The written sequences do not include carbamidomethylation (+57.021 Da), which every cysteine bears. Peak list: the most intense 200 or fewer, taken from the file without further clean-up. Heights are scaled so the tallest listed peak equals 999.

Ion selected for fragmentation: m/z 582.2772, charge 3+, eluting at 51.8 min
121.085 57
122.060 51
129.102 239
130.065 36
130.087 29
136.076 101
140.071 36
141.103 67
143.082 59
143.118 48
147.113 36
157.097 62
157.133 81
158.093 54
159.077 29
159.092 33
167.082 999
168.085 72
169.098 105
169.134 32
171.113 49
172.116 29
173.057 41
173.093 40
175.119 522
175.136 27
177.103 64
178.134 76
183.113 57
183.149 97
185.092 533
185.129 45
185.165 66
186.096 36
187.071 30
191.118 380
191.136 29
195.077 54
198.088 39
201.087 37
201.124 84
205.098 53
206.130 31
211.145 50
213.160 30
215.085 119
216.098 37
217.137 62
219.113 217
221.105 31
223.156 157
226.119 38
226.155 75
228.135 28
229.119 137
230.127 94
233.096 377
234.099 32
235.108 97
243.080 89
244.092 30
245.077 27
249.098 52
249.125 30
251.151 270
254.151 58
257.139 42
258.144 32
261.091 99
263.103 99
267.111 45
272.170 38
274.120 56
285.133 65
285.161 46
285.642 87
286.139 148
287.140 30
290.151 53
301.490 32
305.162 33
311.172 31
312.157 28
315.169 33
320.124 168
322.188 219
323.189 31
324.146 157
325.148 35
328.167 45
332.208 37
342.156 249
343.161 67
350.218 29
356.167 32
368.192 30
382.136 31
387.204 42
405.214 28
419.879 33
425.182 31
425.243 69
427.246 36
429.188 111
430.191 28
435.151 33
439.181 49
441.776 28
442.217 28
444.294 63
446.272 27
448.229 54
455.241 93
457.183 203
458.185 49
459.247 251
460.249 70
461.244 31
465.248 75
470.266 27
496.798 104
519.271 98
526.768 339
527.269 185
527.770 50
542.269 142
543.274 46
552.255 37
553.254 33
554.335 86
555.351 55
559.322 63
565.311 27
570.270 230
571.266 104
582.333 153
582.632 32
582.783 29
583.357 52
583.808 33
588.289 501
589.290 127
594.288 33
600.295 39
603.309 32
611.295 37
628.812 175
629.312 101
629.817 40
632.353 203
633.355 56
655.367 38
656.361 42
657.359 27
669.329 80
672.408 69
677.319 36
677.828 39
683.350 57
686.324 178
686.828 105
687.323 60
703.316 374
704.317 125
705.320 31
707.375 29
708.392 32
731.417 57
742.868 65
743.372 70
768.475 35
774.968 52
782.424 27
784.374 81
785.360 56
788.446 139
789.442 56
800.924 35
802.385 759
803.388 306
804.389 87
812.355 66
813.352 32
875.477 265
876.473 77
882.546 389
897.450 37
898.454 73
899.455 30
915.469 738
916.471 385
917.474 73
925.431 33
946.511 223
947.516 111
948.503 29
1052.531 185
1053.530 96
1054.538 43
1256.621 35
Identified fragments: 158.093 y1-NH3, 175.119 y1, 230.127 y3++, 233.096 a2, 234.099 a2 M+1, 243.080 b2-H2O, 261.091 b2, 285.642 y4-H2O++, 286.139 internal-LDG, 287.140 internal-LDG M+1, 305.162 y2-NH3, 320.124 internal-DGF, 322.188 y2, 323.189 y2 M+1, 342.156 internal-GFH, 343.161 internal-GFH M+1, 350.218 internal-HLV, 356.167 b3-H2O, 382.136 internal-DEH, 442.217 y3-NH3, 455.241 internal-GFHL, 457.183 internal-DGFH, 458.185 internal-DGFH M+1, 459.247 y3, 460.249 y3 M+1, 465.248 internal-HLVD, 526.768 y8++, 527.269 y8++ M+1, 527.770 y8++ M+2, 571.266 y4-NH3, 588.289 y4, 589.290 y4 M+1, 628.812 y10++, 629.312 y10++ M+1, 629.817 y10++ M+2, 677.319 y11-H2O++, 686.324 y11++, 686.828 y11++ M+1, 703.316 y5, 704.317 y5 M+1, 705.320 y5 M+2, 742.868 y12++, 743.372 y12++ M+1, 784.374 y6-H2O, 785.360 y6-NH3, 802.385 y6, 803.388 y6 M+1, 804.389 y6 M+2, 915.469 y7, 916.471 y7 M+1, 917.474 y7 M+2, 925.431 b8-H2O, 1052.531 y8, 1053.530 y8 M+1, 1054.538 y8 M+2, 1256.621 y10
Candidate: EMLDGFHLVDEHFR, probability 0.99
Calculated monoisotopic mass: 1743.8039 Da
Mass error: +3.4 ppm
Share of listed intensity explained: 44%
Bonds covered: 11 of 13
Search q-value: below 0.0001
Species: Streptomyces peucetius
Precursor neutral mass: 1743.810 Da
Order taken from the database: E1-M2, G5-F6

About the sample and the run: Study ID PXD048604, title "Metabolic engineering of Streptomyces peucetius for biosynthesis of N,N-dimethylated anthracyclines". Organism: Streptomyces peucetius subsp. caesius. Peptides were produced with trypsin as the protease. Data were collected with HCD fragmentation on Q Exactive HF.